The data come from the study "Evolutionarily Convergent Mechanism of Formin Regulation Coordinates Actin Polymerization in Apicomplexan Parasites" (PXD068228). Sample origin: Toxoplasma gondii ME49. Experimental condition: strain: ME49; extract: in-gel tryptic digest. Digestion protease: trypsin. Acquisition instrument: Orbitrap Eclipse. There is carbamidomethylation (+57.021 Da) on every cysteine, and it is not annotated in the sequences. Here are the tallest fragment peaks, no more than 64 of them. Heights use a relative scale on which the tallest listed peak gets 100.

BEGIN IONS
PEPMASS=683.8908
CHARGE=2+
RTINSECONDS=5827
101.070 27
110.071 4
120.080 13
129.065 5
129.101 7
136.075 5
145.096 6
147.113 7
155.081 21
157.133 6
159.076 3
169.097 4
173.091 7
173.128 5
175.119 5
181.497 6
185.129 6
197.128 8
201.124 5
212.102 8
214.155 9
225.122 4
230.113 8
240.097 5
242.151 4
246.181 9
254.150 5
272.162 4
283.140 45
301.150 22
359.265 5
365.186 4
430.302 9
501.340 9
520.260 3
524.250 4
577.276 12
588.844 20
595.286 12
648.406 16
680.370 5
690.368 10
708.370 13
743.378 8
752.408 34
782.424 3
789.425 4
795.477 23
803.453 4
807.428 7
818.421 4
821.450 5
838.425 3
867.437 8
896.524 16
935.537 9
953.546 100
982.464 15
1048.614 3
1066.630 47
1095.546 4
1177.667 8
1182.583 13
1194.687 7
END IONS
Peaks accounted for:
  101.070 Imm-Q
  120.080 Imm-F
  129.101 y1-18
  145.096 a2
  147.113 y1
  155.081 b2-18
  157.133 internal AI-28
  159.076 internal GT
  173.091 b2
  185.129 internal AI
  212.102 internal TQ-18
  214.155 internal QI-28
  230.113 internal TQ
  242.151 internal QI
  246.181 y2
  254.150 internal IGT-18
  272.162 internal IGT
  283.140 b3-18
  301.150 b3
  359.265 y3
  430.302 y4
  501.340 y5
  588.844 y11-18^2
  648.406 y6
  795.477 y7
  896.524 y8
  935.537 y9-18
  953.546 y9
  1048.614 y10-18
  1066.630 y10
  1177.667 y11-17
  1194.687 y11
Candidate sequences:
* ATQIGTFFAAIVK (confidence 0.99)
Modifications: none | Calculated monoisotopic mass: 1365.7656 Da | Mass error: +1.0 ppm | Matched intensity: 68% | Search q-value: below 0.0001 | Protein match: Leucine rich repeat-containing protein (TGME49_222660, S8GJQ0) | Species: Toxoplasma gondii | Measured neutral mass: 1365.767 Da | Order not shown by the fragments: A1-T2